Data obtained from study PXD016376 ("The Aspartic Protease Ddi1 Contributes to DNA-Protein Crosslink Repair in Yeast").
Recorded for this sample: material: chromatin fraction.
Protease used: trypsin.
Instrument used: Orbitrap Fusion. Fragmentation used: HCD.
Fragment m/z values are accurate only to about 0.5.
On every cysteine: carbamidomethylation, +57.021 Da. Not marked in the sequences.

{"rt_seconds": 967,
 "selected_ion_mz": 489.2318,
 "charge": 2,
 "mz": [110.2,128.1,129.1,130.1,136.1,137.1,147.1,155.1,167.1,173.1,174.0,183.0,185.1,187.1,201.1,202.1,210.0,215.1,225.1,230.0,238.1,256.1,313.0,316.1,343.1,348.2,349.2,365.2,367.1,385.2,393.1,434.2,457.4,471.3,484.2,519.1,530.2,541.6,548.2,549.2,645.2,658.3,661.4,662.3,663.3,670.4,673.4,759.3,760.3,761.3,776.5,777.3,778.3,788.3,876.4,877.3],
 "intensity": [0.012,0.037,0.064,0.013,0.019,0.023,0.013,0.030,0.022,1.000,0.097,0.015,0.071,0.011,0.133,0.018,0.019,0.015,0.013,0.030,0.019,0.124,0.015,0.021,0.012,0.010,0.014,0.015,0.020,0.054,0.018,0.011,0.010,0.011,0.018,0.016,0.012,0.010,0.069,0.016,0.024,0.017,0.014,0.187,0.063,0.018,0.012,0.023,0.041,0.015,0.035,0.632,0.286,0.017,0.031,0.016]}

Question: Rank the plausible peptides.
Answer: TVDNYEAR[Label:13C(6)15N(4)] [99%]

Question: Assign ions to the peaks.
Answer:
ion	m/z
y1-H2O	167.1
a2	173.1
y1	185.1
b2	201.1
y2	256.1
b3	316.1
y3	385.2
y4	548.2
y4 M+1	549.2
y5-NH3	645.2
y5	662.3
y5 M+1	663.3
y6-H2O	759.3
y6-NH3	760.3
y6-NH3 M+1	761.3
y6	777.3
y6 M+1	778.3
y7	876.4
y7 M+1	877.3

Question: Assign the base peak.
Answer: m/z 173.1, ion a2, the first 2 residues (TV), charge 1+, minus CO.

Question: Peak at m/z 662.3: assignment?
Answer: m/z 662.3 corresponds to y5, i.e. the last 5 residues (NYEAR), charge 1+.

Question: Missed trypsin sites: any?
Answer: Missed cleavages: none.